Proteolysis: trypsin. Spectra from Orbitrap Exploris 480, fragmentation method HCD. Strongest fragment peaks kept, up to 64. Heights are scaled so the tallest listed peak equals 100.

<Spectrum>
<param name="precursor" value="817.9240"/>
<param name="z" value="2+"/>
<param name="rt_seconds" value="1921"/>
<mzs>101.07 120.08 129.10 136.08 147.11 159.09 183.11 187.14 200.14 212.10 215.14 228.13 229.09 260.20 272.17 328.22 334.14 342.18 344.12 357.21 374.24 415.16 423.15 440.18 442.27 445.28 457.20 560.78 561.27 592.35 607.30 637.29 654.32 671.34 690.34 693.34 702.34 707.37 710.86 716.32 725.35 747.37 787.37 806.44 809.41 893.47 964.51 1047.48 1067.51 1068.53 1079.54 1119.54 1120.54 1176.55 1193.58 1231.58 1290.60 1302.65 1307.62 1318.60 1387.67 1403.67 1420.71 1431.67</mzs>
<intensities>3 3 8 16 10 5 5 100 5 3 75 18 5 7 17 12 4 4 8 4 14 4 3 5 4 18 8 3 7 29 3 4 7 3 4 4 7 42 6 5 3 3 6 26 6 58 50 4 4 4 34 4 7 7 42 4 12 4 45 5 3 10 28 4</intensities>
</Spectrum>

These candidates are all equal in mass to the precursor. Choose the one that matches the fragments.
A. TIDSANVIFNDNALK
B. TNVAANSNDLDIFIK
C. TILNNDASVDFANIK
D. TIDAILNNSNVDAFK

Choice C, TILNNDASVDFANIK. In terms of matched b and y ions, the counts are 6 for A, 2 for B, 19 for C and 4 for D.

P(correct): 0.99
Labelled peaks:
120.08: imm F
129.10: y1-H2O
147.11: y1
187.14: a2
200.14: internal LN-CO
215.14: b2
228.13: internal LN
229.09: internal NN
260.20: y2
328.22: b3
334.14: internal DFA
342.18: internal LNN
344.12: internal NND
357.21: y3-NH3
374.24: y3
415.16: internal NNDA
442.27: b4
445.28: y4
457.20: internal LNND
592.35: y5
654.32: y12++
671.34: b6
690.34: y6-NH3
702.34: y13-NH3++
707.37: y6
710.86: y13++
725.35: b7-NH3
806.44: y7
809.41: prec-NH3++
893.47: y8
964.51: y9
1079.54: y10
1176.55: y11-NH3
1193.58: y11
1290.60: y12-NH3
1307.62: y12
1403.67: y13-NH3
1420.71: y13